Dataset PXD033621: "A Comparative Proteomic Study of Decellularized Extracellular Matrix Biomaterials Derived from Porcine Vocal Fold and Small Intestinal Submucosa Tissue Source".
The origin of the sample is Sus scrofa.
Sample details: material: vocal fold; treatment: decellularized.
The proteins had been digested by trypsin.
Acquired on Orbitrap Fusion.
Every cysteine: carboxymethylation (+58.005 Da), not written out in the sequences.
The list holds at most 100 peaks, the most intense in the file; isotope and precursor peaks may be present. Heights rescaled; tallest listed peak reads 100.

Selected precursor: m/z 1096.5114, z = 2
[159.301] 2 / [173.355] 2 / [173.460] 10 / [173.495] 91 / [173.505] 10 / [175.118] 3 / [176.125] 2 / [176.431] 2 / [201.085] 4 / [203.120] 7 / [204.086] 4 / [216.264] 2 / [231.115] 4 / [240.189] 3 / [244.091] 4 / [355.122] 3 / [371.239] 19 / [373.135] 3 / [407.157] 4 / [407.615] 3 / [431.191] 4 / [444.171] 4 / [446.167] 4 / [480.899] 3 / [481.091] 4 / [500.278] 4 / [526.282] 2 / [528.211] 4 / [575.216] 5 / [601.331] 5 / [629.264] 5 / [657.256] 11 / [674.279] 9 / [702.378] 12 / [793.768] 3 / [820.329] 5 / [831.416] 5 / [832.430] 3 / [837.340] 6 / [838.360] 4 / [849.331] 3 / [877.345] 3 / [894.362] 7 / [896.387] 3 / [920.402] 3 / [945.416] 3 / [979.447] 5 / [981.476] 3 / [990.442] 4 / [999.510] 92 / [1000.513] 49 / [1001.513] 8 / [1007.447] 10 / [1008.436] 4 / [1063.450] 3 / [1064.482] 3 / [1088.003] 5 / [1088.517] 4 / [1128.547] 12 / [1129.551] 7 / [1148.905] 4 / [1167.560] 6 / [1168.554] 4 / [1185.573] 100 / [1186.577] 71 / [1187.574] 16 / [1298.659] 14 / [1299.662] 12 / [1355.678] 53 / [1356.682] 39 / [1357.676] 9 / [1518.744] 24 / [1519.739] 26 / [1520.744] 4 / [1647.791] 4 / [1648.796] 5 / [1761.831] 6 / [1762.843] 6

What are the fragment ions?
175.118 = y1; 371.239 = y3; 500.278 = y4; 601.331 = y5; 702.378 = y6; 831.416 = y7; 999.510 = y9; 1128.547 = y10; 1185.573 = y11; 1298.659 = y12; 1355.678 = y13; 1518.744 = y14; 1647.791 = y15; 1761.831 = y16; 231.115 = b2; 431.191 = b4; 674.279 = b6; 837.340 = b7; 894.362 = b8; 1007.447 = b9; 1064.482 = b10; 1167.560 = y11-18; 528.211 = b5-17; 657.256 = b6-17; 820.329 = b7-17; 877.345 = b8-17; 203.120 = a2; 979.447 = a9; 1088.003 = p-17^2+; 201.085 = internal-AE; 244.091 = internal-EN; 355.122 = internal-ENE-18; 373.135 = internal-ENE; 407.157 = internal-NEY; 444.171 = internal-AENE; 446.167 = internal-MAEN; 1000.513 = y9 isotope; 1001.513 = y9 2nd isotope; 1129.551 = y10 isotope; 1168.554 = y11-18 isotope; 1186.577 = y11 isotope; 1187.574 = y11 2nd isotope; 1299.662 = y12 isotope; 1356.682 = y13 isotope; 1357.676 = y13 2nd isotope; 1519.739 = y14 isotope; 1520.744 = y14 2nd isotope; 1648.796 = y15 isotope; 1762.843 = y16 isotope

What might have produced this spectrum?
VMAENEYGIGEPAETTEPVR
Est. probability: 0.99

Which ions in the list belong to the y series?
y1, y3, y4, y5, y6, y7, y9, y10, y11, y12, y13, y14, y15 and y16.

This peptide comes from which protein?
Titin (A0A480SN35), residues 15716 to 15735 (not unique: other genes encoding it, 19).

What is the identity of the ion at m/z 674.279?
mz=674.279; ion=b6; description=the first 6 residues (VMAENE), charge 1+